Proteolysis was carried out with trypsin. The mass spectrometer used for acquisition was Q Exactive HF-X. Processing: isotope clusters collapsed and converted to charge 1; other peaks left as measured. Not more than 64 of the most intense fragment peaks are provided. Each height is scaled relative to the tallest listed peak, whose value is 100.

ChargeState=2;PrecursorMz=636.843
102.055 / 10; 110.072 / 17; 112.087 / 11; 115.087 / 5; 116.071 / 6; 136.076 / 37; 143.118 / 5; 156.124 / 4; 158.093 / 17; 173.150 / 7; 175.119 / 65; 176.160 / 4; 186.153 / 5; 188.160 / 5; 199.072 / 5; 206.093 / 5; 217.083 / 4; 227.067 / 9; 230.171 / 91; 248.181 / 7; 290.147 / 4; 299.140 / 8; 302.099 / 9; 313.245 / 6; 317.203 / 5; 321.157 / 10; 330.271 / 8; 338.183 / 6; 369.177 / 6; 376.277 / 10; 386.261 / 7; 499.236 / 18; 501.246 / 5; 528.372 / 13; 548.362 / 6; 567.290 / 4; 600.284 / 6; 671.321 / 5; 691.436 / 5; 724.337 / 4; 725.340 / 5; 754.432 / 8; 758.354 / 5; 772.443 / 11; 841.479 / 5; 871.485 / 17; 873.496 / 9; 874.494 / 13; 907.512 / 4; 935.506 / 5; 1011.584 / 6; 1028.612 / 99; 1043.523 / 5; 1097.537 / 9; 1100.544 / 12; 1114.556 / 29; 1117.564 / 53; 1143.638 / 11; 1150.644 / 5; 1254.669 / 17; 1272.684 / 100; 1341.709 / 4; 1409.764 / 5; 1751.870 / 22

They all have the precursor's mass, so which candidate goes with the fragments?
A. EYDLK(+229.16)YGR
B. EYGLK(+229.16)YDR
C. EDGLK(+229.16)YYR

The answer is C, EDGLK(+229.16)YYR.

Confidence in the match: 99%
What each peak is:
102.055 → a1
112.087 → immonium R-NH3
136.076 → immonium Y
158.093 → y1-NH3
175.119 → y1
217.083 → a2
227.067 → b2-H2O
230.171 → tag ion
302.099 → b3
321.157 → y2-NH3
338.183 → y2
501.246 → y3
528.372 → int(GLK(+229.16))
691.436 → int(GLK(+229.16)Y)
754.432 → b5-H2O
772.443 → b5
841.479 → y4-NH3
907.512 → a6
935.506 → b6
1011.584 → y6-NH3
1028.612 → y6
1143.638 → y7
1272.684 → prec